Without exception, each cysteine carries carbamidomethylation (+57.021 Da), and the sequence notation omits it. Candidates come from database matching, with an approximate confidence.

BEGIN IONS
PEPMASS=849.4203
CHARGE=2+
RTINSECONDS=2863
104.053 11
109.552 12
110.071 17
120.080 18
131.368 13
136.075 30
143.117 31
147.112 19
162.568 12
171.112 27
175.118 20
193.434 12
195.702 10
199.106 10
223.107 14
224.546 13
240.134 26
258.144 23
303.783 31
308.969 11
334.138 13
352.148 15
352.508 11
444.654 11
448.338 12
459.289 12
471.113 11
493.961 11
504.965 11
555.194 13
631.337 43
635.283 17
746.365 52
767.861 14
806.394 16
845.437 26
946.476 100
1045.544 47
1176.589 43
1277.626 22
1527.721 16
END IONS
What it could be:
* AVSYTMVTVDGDNVVK - 0.99
Modified residues: none; Molecular formula: C73H120N18O26S; Calculated mass: 1696.8342 Da; Error: -4.8 ppm; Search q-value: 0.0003
Identified fragments:
mz,ion
147.112,y1
459.289,y4
631.337,y6
746.365,y7
845.437,y8
946.476,y9
1045.544,y10
1176.589,y11
1277.626,y12
1527.721,y14
171.112,b2
258.144,b3
240.134,b3-H2O
635.283,b6-H2O
143.117,a2
334.138,SYT-H2O internal
352.148,SYT internal
104.053,immonium M
136.075,immonium Y

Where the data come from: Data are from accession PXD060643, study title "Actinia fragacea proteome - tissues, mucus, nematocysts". The sample originates from Actinia fragacea. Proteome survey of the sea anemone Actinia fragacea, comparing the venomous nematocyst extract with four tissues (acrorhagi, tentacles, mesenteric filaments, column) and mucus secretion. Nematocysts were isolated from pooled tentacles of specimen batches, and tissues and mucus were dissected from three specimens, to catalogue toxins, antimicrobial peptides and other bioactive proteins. Digest: trypsin. Fragmentation by HCD; spectra measured on Q Exactive HF.